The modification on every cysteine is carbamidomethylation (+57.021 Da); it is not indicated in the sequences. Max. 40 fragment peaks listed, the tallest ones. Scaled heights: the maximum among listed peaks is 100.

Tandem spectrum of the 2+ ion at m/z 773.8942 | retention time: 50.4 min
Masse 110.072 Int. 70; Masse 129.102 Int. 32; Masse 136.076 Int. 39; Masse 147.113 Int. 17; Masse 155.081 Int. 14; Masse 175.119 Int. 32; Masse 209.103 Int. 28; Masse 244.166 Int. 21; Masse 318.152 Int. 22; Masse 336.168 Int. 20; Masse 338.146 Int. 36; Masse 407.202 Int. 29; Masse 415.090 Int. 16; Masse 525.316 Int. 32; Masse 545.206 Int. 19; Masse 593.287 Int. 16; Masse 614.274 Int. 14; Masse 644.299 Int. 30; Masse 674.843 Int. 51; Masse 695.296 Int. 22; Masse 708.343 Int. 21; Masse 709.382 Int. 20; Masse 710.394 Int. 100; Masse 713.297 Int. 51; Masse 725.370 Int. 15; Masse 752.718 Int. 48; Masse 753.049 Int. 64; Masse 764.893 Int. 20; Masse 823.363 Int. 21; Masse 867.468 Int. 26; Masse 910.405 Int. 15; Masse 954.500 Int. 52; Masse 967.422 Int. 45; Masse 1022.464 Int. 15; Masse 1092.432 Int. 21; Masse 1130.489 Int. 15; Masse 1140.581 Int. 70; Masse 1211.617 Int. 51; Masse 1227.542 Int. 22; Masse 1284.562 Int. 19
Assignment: PTHAWSGGLDHQLK, probability 99%
Modified residues: none | Molecular formula: C69H103N21O20 | Precursor error: +3.2 ppm | Intensity explained: 47% | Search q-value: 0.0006 | Protein: Mitotic checkpoint protein BUB3 (BUB3, O43684)
Fragment matches:
Masse 110.072 Int. 70 [imm(H)]; Masse 129.102 Int. 32 [y1-H2O]; Masse 136.076 Int. 39 [?]; Masse 147.113 Int. 17 [y1]; Masse 155.081 Int. 14 [?]; Masse 175.119 Int. 32 [?]; Masse 209.103 Int. 28 [internal-HA]; Masse 244.166 Int. 21 [?]; Masse 318.152 Int. 22 [b3-H2O]; Masse 336.168 Int. 20 [b3]; Masse 338.146 Int. 36 [?]; Masse 407.202 Int. 29 [b4]; Masse 415.090 Int. 16 [?]; Masse 525.316 Int. 32 [y4]; Masse 545.206 Int. 19 [?]; Masse 593.287 Int. 16 [b5]; Masse 614.274 Int. 14 [?]; Masse 644.299 Int. 30 [b12++]; Masse 674.843 Int. 51 [y12++]; Masse 695.296 Int. 22 [?]; Masse 708.343 Int. 21 [?]; Masse 709.382 Int. 20 [?]; Masse 710.394 Int. 100 [?]; Masse 713.297 Int. 51 [?]; Masse 725.370 Int. 15 [y13++]; Masse 752.718 Int. 48 [?]; Masse 753.049 Int. 64 [?]; Masse 764.893 Int. 20 [prec-H2O++]; Masse 823.363 Int. 21 [?]; Masse 867.468 Int. 26 [y8]; Masse 910.405 Int. 15 [?]; Masse 954.500 Int. 52 [y9]; Masse 967.422 Int. 45 [?]; Masse 1022.464 Int. 15 [b10]; Masse 1092.432 Int. 21 [?]; Masse 1130.489 Int. 15 [?]; Masse 1140.581 Int. 70 [y10]; Masse 1211.617 Int. 51 [y11]; Masse 1227.542 Int. 22 [?]; Masse 1284.562 Int. 19 [?]

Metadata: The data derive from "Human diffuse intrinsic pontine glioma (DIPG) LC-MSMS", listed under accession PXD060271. In terms of species, the sample is from Homo sapiens. The proteins had been digested by trypsin. Spectra from Q Exactive HF, fragmentation method HCD.